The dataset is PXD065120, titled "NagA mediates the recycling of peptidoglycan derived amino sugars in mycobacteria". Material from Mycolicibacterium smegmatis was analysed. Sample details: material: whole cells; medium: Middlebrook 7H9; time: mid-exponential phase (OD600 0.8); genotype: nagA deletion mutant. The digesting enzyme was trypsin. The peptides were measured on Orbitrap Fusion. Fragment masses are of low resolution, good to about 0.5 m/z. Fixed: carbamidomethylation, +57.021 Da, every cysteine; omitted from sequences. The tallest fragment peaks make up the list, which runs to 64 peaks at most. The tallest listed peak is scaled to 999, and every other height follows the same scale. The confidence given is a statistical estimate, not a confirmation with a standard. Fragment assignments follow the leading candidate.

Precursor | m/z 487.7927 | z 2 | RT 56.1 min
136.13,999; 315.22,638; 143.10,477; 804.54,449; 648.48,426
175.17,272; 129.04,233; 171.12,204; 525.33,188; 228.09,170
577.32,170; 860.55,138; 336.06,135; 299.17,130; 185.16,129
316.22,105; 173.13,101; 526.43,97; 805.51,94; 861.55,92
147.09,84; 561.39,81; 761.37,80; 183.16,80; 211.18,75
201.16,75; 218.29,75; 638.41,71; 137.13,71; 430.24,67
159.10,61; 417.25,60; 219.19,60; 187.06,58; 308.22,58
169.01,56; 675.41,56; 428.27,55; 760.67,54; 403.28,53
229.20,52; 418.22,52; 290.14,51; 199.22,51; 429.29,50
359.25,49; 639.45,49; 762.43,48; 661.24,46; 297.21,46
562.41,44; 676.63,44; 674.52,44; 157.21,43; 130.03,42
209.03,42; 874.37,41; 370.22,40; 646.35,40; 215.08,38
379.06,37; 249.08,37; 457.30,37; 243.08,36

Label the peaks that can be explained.
143.10 -> a2; 157.21 -> y1-H2O; 171.12 -> b2; 175.17 -> y1; 228.09 -> b3; 299.17 -> a4; 359.25 -> y3; 430.24 -> y4; 577.32 -> y5; 648.48 -> y6; 804.54 -> y8; 805.51 -> y8 isotope

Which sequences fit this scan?
  AVGVAFAIAR	99%

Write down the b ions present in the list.
b2 and b3.

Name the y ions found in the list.
y1, y3, y4, y5, y6 and y8.